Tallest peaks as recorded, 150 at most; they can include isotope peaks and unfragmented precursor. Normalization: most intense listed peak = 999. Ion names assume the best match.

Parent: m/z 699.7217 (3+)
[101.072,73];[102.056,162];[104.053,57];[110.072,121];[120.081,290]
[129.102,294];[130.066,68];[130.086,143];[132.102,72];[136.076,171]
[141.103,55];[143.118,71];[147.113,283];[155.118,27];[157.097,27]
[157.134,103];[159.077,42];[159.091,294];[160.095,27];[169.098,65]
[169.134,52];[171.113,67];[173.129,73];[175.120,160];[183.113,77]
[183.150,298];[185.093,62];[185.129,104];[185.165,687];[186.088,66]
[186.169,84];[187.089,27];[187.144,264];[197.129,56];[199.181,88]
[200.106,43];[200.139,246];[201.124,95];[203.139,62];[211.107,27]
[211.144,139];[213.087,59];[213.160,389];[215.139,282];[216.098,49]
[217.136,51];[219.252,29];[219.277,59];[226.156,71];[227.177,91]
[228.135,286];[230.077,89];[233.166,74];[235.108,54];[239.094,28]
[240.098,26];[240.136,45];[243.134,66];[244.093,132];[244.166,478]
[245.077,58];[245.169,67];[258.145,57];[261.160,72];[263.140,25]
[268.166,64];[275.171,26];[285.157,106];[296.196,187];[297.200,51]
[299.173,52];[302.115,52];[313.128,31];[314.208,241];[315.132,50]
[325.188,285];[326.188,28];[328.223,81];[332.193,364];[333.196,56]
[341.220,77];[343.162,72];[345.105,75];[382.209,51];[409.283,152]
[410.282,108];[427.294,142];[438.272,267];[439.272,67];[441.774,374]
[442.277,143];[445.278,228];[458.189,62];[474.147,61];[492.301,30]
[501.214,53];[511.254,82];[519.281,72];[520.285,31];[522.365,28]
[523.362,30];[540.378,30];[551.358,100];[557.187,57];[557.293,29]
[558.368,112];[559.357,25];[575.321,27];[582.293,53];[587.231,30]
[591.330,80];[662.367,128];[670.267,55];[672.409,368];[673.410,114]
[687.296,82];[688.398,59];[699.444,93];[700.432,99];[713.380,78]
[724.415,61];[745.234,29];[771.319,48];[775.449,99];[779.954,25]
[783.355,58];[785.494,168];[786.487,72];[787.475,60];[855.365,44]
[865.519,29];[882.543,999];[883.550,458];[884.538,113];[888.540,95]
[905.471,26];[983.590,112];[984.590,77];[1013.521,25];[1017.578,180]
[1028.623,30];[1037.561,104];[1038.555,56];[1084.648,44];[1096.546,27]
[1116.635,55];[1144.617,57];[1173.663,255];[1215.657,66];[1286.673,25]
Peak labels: [(147.113, "y1"), (275.171, "y2"), (332.193, "y3"), (445.278, "y4"), (558.368, "y5"), (672.409, "y6"), (785.494, "y7"), (882.543, "y8"), (441.774, "y8^2"), (983.590, "y9"), (492.301, "y9^2"), (1084.648, "y10"), (213.160, "b2"), (314.208, "b3"), (427.294, "b4"), (540.378, "b5"), (1013.521, "b9"), (129.102, "y1-18"), (130.086, "y1-17"), (258.145, "y2-17"), (865.519, "y8-17"), (296.196, "b3-18"), (409.283, "b4-18"), (522.365, "b5-18"), (1096.546, "b10-18"), (185.165, "a2"), (299.173, "int IGQ"), (325.188, "int PLN"), (328.223, "int TLL"), (341.220, "int LLN"), (343.162, "int LND"), (345.105, "int NDD"), (438.272, "int PLNL"), (458.189, "int LNDD"), (474.147, "int NDDE"), (551.358, "int PLNLI"), (101.072, "Imm-Q"), (102.056, "Imm-E"), (186.169, "a2 13C"), (297.200, "b3-18 13C"), (326.188, "int PLN 13C"), (333.196, "y3 13C"), (439.272, "int PLNL 13C"), (442.277, "y8^2 13C"), (673.410, "y6 13C"), (883.550, "y8 13C"), (984.590, "y9 13C")]
ID: LVTLLNDDETTPLNLIGQK
Assignment confidence: almost certain
Mass error: +3.2 ppm
Explained intensity: 47%
Backbone bonds with an ion: 14 of 18
Measured neutral mass: 2096.143 Da

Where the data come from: Protease: trypsin. These spectra were measured on Q Exactive.